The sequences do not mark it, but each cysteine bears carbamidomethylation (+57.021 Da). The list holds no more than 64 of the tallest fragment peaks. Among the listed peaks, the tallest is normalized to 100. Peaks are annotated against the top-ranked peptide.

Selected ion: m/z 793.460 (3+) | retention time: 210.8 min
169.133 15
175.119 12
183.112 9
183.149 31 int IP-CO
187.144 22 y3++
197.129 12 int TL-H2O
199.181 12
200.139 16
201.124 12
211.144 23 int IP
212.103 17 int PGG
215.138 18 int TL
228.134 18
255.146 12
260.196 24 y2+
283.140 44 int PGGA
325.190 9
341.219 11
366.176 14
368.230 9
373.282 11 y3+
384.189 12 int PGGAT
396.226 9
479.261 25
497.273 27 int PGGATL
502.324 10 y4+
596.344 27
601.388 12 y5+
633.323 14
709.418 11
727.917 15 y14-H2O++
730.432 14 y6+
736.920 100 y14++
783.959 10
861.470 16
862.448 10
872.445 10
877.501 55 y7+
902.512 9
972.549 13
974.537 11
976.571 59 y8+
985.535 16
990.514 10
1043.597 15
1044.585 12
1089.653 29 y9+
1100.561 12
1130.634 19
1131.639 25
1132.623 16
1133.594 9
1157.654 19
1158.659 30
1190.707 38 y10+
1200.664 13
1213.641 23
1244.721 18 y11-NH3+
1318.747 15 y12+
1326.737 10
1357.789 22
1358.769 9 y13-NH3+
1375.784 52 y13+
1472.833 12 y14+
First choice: GERGAPPKIPGGATLVFEVELLK (secure)
Intensity explained: 55% | Backbone bonds with an ion: 12 of 22 | Protein: Peptidyl-prolyl cis-trans isomerase FKBP2 (FKBP2, P26885) | Species: Homo sapiens | Neutral mass: 2377.358 Da | Stretches of unproven order: G1-I9, G12-A13, L22-K23

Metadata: Origin (species): Homo sapiens. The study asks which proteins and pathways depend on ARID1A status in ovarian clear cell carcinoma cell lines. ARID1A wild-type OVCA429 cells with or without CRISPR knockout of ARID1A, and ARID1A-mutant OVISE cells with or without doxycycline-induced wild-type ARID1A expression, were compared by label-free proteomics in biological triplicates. Recorded for this sample: strain: OVISE; material: cultured cells; genotype: ARID1A mutant with tet-inducible wild-type ARID1A; treatment: doxycycline (ARID1A induction); dose: 1 µg/ml; time: 96 h; medium: RPMI 1640 with 10% fetal calf serum. These are HCD spectra.